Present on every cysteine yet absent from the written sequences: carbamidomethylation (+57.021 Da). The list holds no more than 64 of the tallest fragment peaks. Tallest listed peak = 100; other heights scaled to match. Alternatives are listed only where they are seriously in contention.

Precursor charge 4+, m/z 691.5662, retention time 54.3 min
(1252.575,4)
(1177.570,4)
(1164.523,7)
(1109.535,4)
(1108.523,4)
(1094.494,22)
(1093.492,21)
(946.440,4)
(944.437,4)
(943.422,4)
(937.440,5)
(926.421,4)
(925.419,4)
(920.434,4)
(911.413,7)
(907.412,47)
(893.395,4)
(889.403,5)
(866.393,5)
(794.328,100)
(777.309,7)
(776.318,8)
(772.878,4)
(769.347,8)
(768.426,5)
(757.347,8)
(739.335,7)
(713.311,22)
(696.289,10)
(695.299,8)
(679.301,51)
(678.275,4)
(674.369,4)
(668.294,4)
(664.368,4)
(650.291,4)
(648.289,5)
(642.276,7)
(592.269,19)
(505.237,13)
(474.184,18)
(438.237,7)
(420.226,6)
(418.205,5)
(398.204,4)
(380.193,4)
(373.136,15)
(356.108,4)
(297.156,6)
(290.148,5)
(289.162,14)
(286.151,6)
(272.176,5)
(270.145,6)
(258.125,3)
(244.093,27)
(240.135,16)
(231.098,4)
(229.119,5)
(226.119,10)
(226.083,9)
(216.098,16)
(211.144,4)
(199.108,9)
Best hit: NEETPAAPTPAGATGGSSAWLDSSSENR at M+3
Confidence in the match: firm
PTMs: none
Formula: C113H174N34O47
Monoisotopic mass: 2759.2271 Da
Cleavages seen: 15 of 27
Protein match: Mitochondrial antiviral-signaling protein (MAVS, Q7Z434)
Protein positions: 385-412
Residues whose order the peaks leave open: N1-E2, P5-A6, P8-T9, P10-S18, N27-R28
Interpreted peaks: 289.162: y2, 418.205: y3, 505.237: y4, 592.269: y5, 679.301: y6, 794.328: y7, 907.412: y8, 1093.492: y9, 1164.523: y10, 925.419: y19^2, 244.093: b2, 373.136: b3, 474.184: b4, 642.276: b6, 713.311: b7, 911.413: b9, 776.318: y7-H2O, 777.309: y7-NH3, 889.403: y8-H2O, 226.083: b2-H2O, 356.108: b3-NH3, 695.299: b7-H2O, 696.289: b7-NH3, 893.395: b9-H2O, 216.098: a2, 199.108: int(TP), 226.119: int(PAG), 229.119: int(LD), 231.098: int(ET), 240.135: int(PAA), 258.125: int(AW), 270.145: int(TPA), 297.156: int(PAGA), 398.204: int(PAGAT), 438.237: int(PAAPT), 1094.494: y9+i

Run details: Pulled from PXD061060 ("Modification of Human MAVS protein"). organism=Homo sapiens. Recorded for this sample: strain: HEK293; material: immunoprecipitated MAVS protein gel band; genotype: MAVS overexpression (plasmid transfection); time: 24 h after transfection; extract: MAVS immunoprecipitation, in-gel trypsin digest. Protease for the digest: trypsin. Spectra from Orbitrap Exploris 480, fragmentation method HCD.